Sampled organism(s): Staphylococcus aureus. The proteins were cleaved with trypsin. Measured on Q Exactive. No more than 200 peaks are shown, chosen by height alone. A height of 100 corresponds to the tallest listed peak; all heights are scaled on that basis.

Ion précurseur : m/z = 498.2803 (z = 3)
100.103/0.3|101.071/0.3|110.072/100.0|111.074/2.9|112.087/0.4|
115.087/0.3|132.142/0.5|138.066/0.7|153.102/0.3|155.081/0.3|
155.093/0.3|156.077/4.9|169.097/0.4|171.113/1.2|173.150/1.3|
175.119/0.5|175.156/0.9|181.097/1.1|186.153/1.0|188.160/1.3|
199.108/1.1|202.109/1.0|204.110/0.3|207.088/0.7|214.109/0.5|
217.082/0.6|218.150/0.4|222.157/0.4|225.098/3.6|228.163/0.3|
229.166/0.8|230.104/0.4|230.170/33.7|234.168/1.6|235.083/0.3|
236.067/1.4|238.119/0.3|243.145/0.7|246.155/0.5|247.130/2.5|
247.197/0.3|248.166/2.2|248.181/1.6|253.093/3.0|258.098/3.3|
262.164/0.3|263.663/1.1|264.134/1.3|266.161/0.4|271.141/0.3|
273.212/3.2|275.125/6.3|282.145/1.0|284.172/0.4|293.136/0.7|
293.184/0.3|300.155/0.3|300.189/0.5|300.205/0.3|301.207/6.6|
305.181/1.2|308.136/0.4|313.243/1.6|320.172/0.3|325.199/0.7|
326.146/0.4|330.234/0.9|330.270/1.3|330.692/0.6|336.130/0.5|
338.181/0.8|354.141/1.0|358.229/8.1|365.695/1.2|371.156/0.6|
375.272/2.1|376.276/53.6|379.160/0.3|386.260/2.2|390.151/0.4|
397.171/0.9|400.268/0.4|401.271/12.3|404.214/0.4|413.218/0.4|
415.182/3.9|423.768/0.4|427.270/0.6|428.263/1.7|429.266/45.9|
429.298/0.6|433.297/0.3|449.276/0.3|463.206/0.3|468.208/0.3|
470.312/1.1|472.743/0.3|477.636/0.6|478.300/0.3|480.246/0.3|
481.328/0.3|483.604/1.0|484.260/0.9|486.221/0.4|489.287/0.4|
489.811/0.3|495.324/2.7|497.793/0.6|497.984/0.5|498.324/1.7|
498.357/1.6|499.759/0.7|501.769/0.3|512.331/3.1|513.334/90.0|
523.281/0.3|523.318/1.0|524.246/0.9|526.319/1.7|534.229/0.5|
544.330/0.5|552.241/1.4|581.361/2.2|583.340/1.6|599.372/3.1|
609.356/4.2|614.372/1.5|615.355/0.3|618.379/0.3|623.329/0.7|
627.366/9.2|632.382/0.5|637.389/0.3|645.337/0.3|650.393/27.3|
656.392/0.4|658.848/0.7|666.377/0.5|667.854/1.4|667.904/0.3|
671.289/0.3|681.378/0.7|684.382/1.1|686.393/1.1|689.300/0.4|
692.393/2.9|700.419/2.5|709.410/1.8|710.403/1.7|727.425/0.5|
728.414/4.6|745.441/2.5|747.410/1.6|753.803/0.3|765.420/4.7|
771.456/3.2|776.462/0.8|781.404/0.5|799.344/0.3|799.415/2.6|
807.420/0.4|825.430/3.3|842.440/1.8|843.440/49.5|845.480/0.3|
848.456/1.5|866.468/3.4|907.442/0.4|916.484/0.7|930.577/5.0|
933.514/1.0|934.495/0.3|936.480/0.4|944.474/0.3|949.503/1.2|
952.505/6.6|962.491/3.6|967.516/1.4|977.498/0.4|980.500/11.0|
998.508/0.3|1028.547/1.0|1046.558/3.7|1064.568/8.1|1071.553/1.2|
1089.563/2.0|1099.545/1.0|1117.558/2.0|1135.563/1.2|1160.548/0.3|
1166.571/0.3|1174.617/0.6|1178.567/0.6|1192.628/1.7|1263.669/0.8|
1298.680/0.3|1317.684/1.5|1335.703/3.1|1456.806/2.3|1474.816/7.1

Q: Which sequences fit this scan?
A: (tmt)-AGAPTTDHHK(tmt)
Posterior probability: 0.99

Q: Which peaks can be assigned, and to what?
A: 376.276 y1, 513.334 y2, 650.393 y3, 765.420 y4, 866.468 y5, 967.516 y6, 484.260 y6(2+), 1064.568 y7, 1192.628 y9, 301.207 b1, 358.229 b2, 429.266 b3, 526.319 b4, 627.366 b5, 728.414 b6, 843.440 b7, 980.500 b8, 1117.558 b9, 495.324 y2-H2O, 632.382 y3-H2O, 747.410 y4-H2O, 848.456 y5-H2O, 949.503 y6-H2O, 1046.558 y7-H2O, 1174.617 y9-H2O, 609.356 b5-H2O, 710.403 b6-H2O, 825.430 b7-H2O, 962.491 b8-H2O, 1099.545 b9-H2O, 273.212 a1, 330.234 a2, 401.271 a3, 498.324 a4, 599.372 a5, 700.419 a6, 952.505 a8, 1089.563 a9, 169.097 int(AP), 171.113 int(PT-CO), 181.097 int(PT-H2O), 199.108 int(PT), 217.082 int(TD), 225.098 int(DH-CO), 247.130 int(HH-CO), 253.093 int(DH), 275.125 int(HH), 282.145 int(PTT-H2O), 300.155 int(PTT), 336.130 int(TDH-H2O), 354.141 int(TDH), 390.151 int(DHH), 415.182 int(PTTD), 552.241 int(PTTDH), 689.300 int(PTTDHH), 110.072 immonium H, 230.170 intact tag, 111.074 immonium H iso1

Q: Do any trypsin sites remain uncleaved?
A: None were missed.

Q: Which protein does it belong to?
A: 2-oxoglutarate dehydrogenase E1 component (odhA, P0C601), residues 338 to 347 (other genes whose proteins hold it: 4).